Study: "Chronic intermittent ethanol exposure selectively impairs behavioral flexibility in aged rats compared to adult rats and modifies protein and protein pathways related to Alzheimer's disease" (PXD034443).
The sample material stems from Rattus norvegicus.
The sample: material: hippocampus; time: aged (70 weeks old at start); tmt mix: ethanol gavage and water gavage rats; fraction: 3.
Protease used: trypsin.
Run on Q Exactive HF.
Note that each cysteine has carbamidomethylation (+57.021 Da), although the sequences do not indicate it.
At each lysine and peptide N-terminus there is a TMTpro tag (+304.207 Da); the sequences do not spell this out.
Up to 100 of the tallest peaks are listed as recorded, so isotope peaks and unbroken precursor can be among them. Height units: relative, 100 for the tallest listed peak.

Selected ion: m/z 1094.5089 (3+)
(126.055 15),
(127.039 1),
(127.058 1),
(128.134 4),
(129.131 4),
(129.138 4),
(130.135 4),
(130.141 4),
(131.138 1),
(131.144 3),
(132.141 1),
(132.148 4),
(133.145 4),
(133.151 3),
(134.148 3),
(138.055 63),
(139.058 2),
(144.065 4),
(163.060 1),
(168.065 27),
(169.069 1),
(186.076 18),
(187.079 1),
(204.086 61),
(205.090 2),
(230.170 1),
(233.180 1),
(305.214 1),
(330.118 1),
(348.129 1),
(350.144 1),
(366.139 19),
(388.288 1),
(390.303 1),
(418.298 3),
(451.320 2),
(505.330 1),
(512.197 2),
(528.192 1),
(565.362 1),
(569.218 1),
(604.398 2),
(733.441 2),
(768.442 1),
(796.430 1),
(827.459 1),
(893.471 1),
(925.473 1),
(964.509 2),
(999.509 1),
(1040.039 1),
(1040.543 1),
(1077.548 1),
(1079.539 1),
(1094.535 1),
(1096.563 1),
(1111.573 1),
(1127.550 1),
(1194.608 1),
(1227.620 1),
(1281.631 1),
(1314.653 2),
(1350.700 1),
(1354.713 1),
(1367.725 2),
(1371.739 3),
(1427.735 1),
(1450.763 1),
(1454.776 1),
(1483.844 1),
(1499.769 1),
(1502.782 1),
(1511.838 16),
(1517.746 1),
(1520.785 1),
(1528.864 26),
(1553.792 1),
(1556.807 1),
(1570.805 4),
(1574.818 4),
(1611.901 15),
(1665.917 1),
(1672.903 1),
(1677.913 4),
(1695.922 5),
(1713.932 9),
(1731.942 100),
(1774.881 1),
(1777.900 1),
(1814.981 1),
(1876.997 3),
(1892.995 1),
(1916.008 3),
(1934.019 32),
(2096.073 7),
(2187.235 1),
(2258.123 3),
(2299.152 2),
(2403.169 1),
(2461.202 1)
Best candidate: LSVECANK, glycosylated (about 1753 Da of glycan, composition uncertain)
Assignment confidence: fairly confident, 90%
Ions assigned: 451.320 = y1, 418.298 = b1, 505.330 = b2, 604.398 = b3, 733.441 = b4, 893.471 = b5, 964.509 = b6, 138.055 = oxonium HexNAc fragment, 144.065 = oxonium HexNAc fragment, 168.065 = oxonium HexNAc-2H2O, 186.076 = oxonium HexNAc-H2O, 204.086 = oxonium HexNAc, 366.139 = oxonium HexHexNAc, 512.197 = oxonium HexHexNAcFuc, 1528.864 = Y0, 1731.942 = Y1, 305.214 = cleaved tag, 128.134 = reporter, 129.131 = reporter, 129.138 = reporter, 130.135 = reporter, 130.141 = reporter, 131.138 = reporter, 131.144 = reporter, 132.141 = reporter, 132.148 = reporter, 133.145 = reporter, 133.151 = reporter, 134.148 = reporter, 139.058 = oxonium HexNAc fragment 13C, 169.069 = oxonium HexNAc-2H2O 13C, 187.079 = oxonium HexNAc-H2O 13C, 205.090 = oxonium HexNAc 13C